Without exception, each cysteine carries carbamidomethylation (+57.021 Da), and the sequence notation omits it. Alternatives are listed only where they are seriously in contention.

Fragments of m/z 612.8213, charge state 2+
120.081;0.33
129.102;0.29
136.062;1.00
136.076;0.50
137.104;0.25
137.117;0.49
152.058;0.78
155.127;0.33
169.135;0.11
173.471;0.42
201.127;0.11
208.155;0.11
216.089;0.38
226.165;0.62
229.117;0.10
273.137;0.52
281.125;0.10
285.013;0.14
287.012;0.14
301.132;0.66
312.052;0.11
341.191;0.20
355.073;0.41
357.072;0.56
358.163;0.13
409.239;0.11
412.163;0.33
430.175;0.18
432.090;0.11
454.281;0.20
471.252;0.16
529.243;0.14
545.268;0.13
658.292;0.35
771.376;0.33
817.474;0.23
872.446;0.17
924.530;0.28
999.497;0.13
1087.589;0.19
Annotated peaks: y1 155.127, y2 226.165, y3 341.191, y4 454.281, y8 924.530, y9 1087.589, b2 301.132, b3 430.175, b4 529.243, b5 658.292, b6 771.376, b8 999.497, y1-18 137.117, y2-18 208.155, b3-18 412.163, a2 273.137, int. EV-28 201.127, int. EV 229.117, int. EVE 358.163, int. EVEI 471.252, imm(Y) 136.076
Peptide: HYEVEILDAK(+8.01)
Confidence: confident, 99%
Matched intensity: 51% | Source protein: Very-long-chain enoyl-CoA reductase (TECR, Q9NZ01) | Residues: 3-12 | Observed mass: 1223.628 Da | Order taken from the database: none

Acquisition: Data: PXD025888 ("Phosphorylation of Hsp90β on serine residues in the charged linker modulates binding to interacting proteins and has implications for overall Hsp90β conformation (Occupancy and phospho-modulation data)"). The sample was obtained from Homo sapiens. The instrument used was Orbitrap Fusion.